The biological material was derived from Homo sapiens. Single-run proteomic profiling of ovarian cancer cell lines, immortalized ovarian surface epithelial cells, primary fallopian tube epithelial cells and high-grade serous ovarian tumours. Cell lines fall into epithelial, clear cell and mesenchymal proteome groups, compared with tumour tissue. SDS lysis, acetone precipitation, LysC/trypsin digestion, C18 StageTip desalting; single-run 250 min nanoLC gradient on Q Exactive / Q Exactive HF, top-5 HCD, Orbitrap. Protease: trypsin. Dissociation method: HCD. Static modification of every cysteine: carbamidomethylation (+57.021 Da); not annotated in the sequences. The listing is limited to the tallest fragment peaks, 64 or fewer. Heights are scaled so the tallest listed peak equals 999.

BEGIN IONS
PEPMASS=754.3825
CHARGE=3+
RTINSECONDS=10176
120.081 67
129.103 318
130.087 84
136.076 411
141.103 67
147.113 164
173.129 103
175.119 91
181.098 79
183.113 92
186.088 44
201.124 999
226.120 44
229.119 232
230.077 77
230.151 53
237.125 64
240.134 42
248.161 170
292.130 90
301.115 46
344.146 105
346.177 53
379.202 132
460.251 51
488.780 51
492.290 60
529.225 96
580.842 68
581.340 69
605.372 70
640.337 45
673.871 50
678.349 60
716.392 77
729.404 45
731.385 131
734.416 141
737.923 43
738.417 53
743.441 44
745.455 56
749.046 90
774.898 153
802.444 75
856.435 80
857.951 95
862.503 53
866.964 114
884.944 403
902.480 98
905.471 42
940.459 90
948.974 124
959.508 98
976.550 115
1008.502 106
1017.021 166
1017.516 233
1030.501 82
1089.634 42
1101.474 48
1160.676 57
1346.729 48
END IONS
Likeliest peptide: DLDNAEEKADALNKELLMTK (0.99)
Modified residues: none; Elemental formula: C95H161N25O36S; Mass error: -0.0 ppm; Backbone bonds with an ion: 17 of 19; Species: Homo sapiens; Order taken from the database: D1-L2, A9-D10
Assignments: 201.124: a(2); 129.103: y(1)-H2O; 1017.516: y(18)^2+i; 229.119: b(2); 248.161: y(2); 1017.021: y(18)^2; 147.113: y(1); 734.416: y(6); 379.202: y(3); 976.550: y(8); 866.964: y(15)^2; 1008.502: y(18)-NH3^2; 344.146: b(3); 902.480: y(16)^2; 959.508: y(17)^2; 529.225: b(5); 857.951: y(15)-H2O^2; 130.087: y(1)-NH3; 181.098: y(3)-H2O^2; 716.392: y(6)-H2O; 230.077: DN internal; 802.444: y(14)^2; 605.372: y(5); 581.340: y(10)^2+i; 580.842: y(10)^2; 678.349: y(18)^3; 492.290: y(4); 1160.676: y(10); 862.503: y(7); 230.151: y(2)-H2O; 488.780: y(8)^2; 673.871: y(12)^2; 1346.729: y(12); 1101.474: b(10); 301.115: DNA internal; 729.404: y(13)-NH3^2; 186.088: NA internal; 737.923: y(13)^2; 1089.634: y(9)